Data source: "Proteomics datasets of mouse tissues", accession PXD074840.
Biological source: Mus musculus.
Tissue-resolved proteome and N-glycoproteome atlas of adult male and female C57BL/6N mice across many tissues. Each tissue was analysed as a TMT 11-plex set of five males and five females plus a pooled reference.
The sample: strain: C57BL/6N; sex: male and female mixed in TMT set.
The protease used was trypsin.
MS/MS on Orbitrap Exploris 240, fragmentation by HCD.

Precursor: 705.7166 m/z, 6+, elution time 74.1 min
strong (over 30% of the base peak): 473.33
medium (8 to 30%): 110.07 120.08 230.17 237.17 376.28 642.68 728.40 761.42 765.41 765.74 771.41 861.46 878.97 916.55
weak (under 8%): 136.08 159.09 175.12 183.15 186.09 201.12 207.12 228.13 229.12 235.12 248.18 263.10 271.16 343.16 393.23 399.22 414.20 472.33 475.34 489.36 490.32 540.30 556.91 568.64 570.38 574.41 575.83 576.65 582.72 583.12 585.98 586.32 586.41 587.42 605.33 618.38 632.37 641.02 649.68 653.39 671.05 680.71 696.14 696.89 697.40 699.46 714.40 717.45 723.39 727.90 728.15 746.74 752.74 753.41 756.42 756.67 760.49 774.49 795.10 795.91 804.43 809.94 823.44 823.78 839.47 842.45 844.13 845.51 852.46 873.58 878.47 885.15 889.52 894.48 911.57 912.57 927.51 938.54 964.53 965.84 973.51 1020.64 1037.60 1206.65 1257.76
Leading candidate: (tmt)-LVQFQAPHLEEPHLGLESGVGGGVVDLNAFDSTLPK(tmt) [99%]
Modified residues: a TMT 6/10/11-plex tag on the N-terminus and a TMT 6/10/11-plex tag on K36
Chemical formula: C186[13C]8H304N46[15N]2O57
Theoretical neutral mass: 4228.2574 Da
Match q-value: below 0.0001
Source protein: Oxaloacetate tautomerase Fahd2a, mitochondrial (Fahd2a, Q3TC72)
Residues: 29-64
Species: Mus musculus
Precursor neutral mass: 4228.256 Da
Identified fragments: 110.07: imm(H), 120.08: imm(F), 186.09: NA internal, 201.12: DL-CO internal, 207.12: PH-CO internal, 228.13: VQ internal, 229.12: DL internal, 230.17: whole tag, 235.12: PH internal, 237.17: y2++, 263.10: FD internal, 343.16: DLN internal, 376.28: y1, 399.22: STLP internal, 414.20: DLNA internal, 473.33: y2, 570.38: b3, 575.83: b8++, 585.98: b13+++, 586.32: b13+++ isotope, 586.41: y3, 632.37: b9++, 642.68: b15+++, 696.89: b10++, 697.40: b10++ isotope, 717.45: b4, 723.39: b17+++, 761.42: b11++, 771.41: b19+++, 774.49: y5, 804.43: b20+++, 809.94: b12++, 823.44: b21+++, 823.78: b21+++ isotope, 842.45: b22+++, 845.51: b5, 861.46: b23+++, 878.47: b13++, 878.97: b13++ isotope, 889.52: y6, 894.48: b24+++, 916.55: b6, 965.84: b26+++